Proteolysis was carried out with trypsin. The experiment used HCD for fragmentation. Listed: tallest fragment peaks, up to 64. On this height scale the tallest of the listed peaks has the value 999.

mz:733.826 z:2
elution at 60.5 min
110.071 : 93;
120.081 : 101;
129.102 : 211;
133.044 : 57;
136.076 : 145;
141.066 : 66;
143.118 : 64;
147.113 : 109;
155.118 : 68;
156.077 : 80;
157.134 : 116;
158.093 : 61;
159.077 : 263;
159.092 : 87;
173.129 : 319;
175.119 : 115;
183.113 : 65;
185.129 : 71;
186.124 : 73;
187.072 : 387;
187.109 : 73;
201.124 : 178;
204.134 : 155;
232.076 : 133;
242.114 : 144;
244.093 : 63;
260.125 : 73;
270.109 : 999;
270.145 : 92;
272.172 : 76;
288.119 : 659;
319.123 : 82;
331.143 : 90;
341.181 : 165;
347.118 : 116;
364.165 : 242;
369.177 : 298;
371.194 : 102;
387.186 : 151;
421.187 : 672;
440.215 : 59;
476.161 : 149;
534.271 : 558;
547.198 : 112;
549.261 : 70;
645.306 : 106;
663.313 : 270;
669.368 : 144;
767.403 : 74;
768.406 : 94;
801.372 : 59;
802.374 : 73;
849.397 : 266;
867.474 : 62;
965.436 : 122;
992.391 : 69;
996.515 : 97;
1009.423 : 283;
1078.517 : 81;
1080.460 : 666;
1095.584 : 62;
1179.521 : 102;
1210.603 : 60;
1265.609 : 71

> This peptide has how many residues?
13 amino acid residues.

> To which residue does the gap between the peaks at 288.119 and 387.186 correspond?
The interval measures 99.067 and matches valine (V), residue mass 99.068.

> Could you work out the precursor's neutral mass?
Neutral mass: 1465.637 Da; formula: (m/z − 1.00728) × 2.

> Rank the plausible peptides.
- DATVAC(+57.02)WELGC(+57.02)GK (confidence 0.99)

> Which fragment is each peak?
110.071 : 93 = ?;
120.081 : 101 = ?;
129.102 : 211 = y1-18;
133.044 : 57 = C(cam) immonium;
136.076 : 145 = ?;
141.066 : 66 = ?;
143.118 : 64 = ?;
147.113 : 109 = y1;
155.118 : 68 = ?;
156.077 : 80 = ?;
157.134 : 116 = ?;
158.093 : 61 = ?;
159.077 : 263 = a2;
159.092 : 87 = W immonium;
173.129 : 319 = internal-TV-28;
175.119 : 115 = ?;
183.113 : 65 = internal-TV-18;
185.129 : 71 = ?;
186.124 : 73 = y2-18;
187.072 : 387 = b2;
187.109 : 73 = y2-17;
201.124 : 178 = internal-TV;
204.134 : 155 = y2;
232.076 : 133 = internal-AC(+57.02);
242.114 : 144 = ?;
244.093 : 63 = ?;
260.125 : 73 = a3;
270.109 : 999 = b3-18;
270.145 : 92 = ?;
272.172 : 76 = ?;
288.119 : 659 = b3;
319.123 : 82 = internal-C(+57.02)W-28;
331.143 : 90 = internal-VAC(+57.02);
341.181 : 165 = ?;
347.118 : 116 = internal-C(+57.02)W;
364.165 : 242 = y3;
369.177 : 298 = b4-18;
371.194 : 102 = ?;
387.186 : 151 = b4;
421.187 : 672 = y4;
440.215 : 59 = b5-18;
476.161 : 149 = internal-C(+57.02)WE;
534.271 : 558 = y5;
547.198 : 112 = internal-AC(+57.02)WE;
549.261 : 70 = ?;
645.306 : 106 = y6-18;
663.313 : 270 = y6;
669.368 : 144 = ?;
767.403 : 74 = ?;
768.406 : 94 = ?;
801.372 : 59 = ?;
802.374 : 73 = ?;
849.397 : 266 = y7;
867.474 : 62 = ?;
965.436 : 122 = ?;
992.391 : 69 = y8-17;
996.515 : 97 = ?;
1009.423 : 283 = y8;
1078.517 : 81 = ?;
1080.460 : 666 = y9;
1095.584 : 62 = ?;
1179.521 : 102 = y10;
1210.603 : 60 = ?;
1265.609 : 71 = ?

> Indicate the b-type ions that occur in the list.
b2, b3 and b4.

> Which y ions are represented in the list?
y1, y2, y3, y4, y5, y6, y7, y8, y9 and y10.

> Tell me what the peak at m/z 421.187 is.
The peak at m/z 421.187 is assigned to y4, which represents the last 4 residues (GCGK), charge 1+.

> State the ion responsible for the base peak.
m/z 270.109 corresponds to b3-18, i.e. the first 3 residues (DAT), charge 1+ after loss of water.